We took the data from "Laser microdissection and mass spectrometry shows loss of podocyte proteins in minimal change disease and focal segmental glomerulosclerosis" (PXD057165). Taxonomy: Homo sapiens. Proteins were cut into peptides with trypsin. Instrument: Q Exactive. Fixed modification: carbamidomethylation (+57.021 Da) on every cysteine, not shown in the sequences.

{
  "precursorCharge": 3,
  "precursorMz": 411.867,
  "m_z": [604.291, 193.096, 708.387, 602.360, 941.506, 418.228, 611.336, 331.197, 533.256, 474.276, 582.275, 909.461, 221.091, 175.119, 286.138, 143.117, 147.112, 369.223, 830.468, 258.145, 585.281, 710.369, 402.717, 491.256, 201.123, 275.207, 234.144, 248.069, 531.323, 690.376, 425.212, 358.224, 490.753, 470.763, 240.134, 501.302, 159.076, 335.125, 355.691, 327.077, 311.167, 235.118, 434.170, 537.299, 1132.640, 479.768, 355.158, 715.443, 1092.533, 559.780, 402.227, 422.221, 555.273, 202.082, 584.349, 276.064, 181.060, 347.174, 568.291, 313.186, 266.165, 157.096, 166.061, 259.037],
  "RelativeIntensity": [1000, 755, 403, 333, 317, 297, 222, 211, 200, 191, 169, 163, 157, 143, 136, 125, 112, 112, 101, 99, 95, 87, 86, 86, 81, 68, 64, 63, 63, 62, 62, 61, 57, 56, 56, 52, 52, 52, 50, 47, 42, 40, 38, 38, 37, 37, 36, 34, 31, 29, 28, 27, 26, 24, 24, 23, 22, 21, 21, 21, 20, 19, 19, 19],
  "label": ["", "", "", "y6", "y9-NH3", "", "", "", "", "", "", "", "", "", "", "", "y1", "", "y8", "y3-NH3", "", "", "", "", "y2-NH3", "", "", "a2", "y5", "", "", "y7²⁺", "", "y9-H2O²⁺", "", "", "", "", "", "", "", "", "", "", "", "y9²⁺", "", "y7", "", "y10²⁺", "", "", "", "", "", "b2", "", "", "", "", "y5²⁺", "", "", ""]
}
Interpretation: DCQDIANK[Methyl]GAK - 0.85
Formula: C49H84N16O19S; Backbone bonds with an ion: 7 of 10; Source protein: Fibrinogen gamma chain (FGG, P02679); Protein positions: 178-188; Neutral mass: 1232.579 Da; Residues the ladder does not order: N7-A10